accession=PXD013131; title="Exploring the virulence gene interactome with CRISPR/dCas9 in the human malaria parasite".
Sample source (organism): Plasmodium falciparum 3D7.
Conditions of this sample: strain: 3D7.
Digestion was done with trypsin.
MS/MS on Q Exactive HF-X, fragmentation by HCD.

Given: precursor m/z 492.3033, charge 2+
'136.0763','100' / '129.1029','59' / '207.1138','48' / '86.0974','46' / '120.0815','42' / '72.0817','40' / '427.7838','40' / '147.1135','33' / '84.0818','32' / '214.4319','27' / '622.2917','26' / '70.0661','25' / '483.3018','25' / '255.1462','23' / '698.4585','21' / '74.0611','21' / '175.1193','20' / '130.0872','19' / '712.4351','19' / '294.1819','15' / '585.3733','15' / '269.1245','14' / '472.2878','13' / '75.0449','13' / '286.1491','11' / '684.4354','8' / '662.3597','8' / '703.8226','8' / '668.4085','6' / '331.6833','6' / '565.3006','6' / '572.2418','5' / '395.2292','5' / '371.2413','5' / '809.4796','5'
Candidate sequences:
1. ERIITVPR - 0.99
Modified residues: none; Molecular formula: C43H78N14O12; Calculated mass: 982.5924 Da; Error: -0.3 ppm; Matched intensity: 42%; Taxon: Plasmodium falciparum; Neutral mass: 982.592 Da; Residues the ladder does not order: none
Assignments: immonium P = 70.0661 | immonium V = 72.0817 | immonium T = 74.0611 | immonium L/I = 86.0974 | y1 = 175.1193 | y2-NH3 = 255.1462 | b2-NH3 = 269.1245 | b2 = 286.1491 | y3 = 371.2413 | y7++ = 427.7838 | y4 = 472.2878 | precursor-H2O++ = 483.3018 | y5 = 585.3733 | y6 = 698.4585 | b6 = 712.4351